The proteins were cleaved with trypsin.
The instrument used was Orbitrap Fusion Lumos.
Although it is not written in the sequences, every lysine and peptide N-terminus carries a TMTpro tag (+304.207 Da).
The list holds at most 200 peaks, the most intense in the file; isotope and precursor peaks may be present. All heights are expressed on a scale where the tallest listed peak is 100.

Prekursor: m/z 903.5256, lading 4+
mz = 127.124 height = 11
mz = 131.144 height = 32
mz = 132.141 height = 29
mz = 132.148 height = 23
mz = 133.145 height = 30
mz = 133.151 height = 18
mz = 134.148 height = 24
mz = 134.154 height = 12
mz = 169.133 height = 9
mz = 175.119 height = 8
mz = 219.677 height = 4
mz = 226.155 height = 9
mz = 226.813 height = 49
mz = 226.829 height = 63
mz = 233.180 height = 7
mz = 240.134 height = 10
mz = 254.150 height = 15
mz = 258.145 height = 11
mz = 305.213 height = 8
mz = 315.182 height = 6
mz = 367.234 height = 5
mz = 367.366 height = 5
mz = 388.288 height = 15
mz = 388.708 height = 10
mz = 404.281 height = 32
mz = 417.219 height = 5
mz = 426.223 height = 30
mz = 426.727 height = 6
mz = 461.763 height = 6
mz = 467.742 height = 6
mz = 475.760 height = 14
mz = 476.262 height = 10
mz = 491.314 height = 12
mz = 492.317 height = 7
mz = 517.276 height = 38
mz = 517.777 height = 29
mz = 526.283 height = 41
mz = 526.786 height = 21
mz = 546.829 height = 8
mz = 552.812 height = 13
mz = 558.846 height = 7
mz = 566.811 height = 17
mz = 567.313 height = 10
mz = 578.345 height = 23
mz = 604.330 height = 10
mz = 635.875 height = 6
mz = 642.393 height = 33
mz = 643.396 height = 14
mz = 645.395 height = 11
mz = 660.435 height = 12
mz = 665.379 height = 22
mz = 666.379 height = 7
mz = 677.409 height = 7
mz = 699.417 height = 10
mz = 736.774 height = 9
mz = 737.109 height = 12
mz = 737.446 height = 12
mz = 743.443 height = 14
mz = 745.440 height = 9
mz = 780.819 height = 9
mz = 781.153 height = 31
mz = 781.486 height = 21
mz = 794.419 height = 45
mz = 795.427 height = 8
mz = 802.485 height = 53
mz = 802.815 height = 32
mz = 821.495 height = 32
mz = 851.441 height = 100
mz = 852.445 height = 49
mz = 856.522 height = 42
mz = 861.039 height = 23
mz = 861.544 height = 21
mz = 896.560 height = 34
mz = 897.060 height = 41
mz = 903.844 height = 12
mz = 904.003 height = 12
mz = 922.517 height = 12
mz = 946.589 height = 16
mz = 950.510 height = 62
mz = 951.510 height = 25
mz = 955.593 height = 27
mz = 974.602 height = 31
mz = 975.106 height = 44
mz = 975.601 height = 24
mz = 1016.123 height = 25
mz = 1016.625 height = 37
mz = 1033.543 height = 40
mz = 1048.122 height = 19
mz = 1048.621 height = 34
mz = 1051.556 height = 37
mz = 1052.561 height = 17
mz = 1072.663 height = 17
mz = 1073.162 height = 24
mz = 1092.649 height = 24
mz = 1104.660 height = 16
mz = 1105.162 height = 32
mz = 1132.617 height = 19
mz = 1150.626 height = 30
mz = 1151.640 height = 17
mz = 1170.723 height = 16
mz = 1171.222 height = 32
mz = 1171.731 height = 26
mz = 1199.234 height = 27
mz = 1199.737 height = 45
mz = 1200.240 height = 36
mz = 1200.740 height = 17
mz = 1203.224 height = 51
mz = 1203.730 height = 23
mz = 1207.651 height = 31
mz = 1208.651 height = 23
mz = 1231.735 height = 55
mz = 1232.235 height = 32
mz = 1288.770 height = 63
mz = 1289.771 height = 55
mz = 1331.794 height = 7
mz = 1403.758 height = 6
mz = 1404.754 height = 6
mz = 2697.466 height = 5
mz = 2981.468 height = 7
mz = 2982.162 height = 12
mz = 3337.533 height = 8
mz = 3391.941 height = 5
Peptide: VSSSEGVTVGPVLM(ox)GVAKPVHVLTPIASVR - 0.99
Elemental formula: C149[13C]14H278N38[15N]4O46S; Calculated monoisotopic mass: 3610.0777 Da; Precursor mass error: -1.2 ppm; Matched intensity: 59%; Backbone bonds with an ion: 22 of 29; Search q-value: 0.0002
Peaks accounted for:
851.44 b(6)
1288.77 y(12)
950.51 b(7)
1289.77 y(12) iso1
852.45 b(6) iso1
794.42 b(5)
975.11 y(16)++ iso1
856.52 y(8)
897.06 y(14)++ iso1
1033.54 b(8)-H2O
1051.56 b(8)
1016.63 y(17)-CH4SO++ iso1
896.56 y(14)++
1048.62 y(17)++ iso1
642.39 y(6)
1105.16 y(18)++ iso1
131.14 reporter ion
404.28 b(1)
974.60 y(16)++
1207.65 b(10)
1150.63 b(9)
133.15 reporter ion
132.14 reporter ion
955.59 y(9)
951.51 b(7) iso1
1016.12 y(17)-CH4SO++
1092.65 y(10)
975.60 y(16)++ iso2
1073.16 y(18)-CH4SO++ iso1
134.15 reporter ion
578.35 b(3)
861.04 y(13)++
132.15 reporter ion
1208.65 b(10) iso1
665.38 b(4)
861.54 y(13)++ iso1
1048.12 y(17)++
1132.62 b(9)-H2O
133.15 reporter ion
1052.56 b(8) iso1
1072.66 y(18)-CH4SO++
1104.66 y(18)++
254.15 internal VGP
643.40 y(6) iso1
743.44 y(7)
922.52 a(7)
737.45 y(18)+++ iso2
491.31 b(2)
737.11 y(18)+++ iso1
134.15 reporter ion
660.44 internal GVAK
127.12 reporter ion
258.15 internal GVT
240.13 internal GVT-H2O
736.77 y(18)+++
175.12 y(1)
795.43 b(5) iso1
546.83 y(10)++
305.21 tag ion
666.38 b(4) iso1
492.32 b(2) iso1
1403.76 b(12)
1404.75 b(12) iso1
367.23 internal GPVL